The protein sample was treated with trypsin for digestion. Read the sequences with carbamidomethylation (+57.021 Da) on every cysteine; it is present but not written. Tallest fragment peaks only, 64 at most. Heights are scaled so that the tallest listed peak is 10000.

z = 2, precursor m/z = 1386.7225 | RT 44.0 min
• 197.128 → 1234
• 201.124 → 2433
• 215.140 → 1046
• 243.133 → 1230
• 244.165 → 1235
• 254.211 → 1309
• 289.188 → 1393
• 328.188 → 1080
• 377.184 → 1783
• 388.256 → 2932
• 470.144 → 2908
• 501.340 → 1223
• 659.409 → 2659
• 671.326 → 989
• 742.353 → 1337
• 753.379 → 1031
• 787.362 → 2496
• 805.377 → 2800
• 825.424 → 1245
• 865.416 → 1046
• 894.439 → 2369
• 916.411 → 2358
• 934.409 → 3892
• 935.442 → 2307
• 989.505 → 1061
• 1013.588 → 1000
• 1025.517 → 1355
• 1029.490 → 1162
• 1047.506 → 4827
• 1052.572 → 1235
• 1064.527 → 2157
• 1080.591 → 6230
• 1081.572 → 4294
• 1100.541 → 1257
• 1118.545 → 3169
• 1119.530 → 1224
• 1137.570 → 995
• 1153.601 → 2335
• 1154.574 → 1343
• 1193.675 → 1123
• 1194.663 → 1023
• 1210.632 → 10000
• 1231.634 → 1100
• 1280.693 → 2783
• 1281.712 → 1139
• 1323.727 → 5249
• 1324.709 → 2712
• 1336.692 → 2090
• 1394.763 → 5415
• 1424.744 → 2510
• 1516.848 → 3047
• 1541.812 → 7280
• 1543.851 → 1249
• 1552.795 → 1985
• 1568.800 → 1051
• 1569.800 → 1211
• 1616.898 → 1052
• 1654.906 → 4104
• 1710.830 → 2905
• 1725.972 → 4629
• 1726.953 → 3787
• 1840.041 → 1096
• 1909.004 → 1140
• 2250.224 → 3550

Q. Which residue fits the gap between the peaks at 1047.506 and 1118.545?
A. Gap of 71.039 observed, consistent with residue mass 71.037 for alanine (A).

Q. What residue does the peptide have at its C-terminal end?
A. K, lysine.

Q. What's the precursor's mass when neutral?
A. Computed: 2771.430 Da. Method: (m/z − 1.00728) × 2.

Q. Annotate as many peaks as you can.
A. 201.124 y2-NH3; 215.140 int(LE-CO); 243.133 int(LE); 289.188 y3; 377.184 b3; 388.256 y4; 501.340 y5; 659.409 y7; 787.362 b7-H2O; 805.377 b7; 916.411 b8-H2O; 934.409 b8; 1029.490 b9-H2O; 1047.506 b9; 1052.572 y10; 1100.541 b10-H2O; 1118.545 b10; 1153.601 y11; 1210.632 y12; 1231.634 b11; 1323.727 y13; 1394.763 y14; 1541.812 y15; 1654.906 y16; 1725.972 y17

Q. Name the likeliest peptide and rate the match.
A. TFQLEDAEIAIFALGTTYESAIVAAK [0.99]

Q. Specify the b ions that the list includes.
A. b3, b7, b8, b9, b10 and b11.

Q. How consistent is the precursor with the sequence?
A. The computed m/z is 1386.7207; the error is therefore +1.3 ppm.

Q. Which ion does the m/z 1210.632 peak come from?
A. Peak m/z 1210.632 -> y12: the last 12 residues (GTTYESAIVAAK), charge 1+.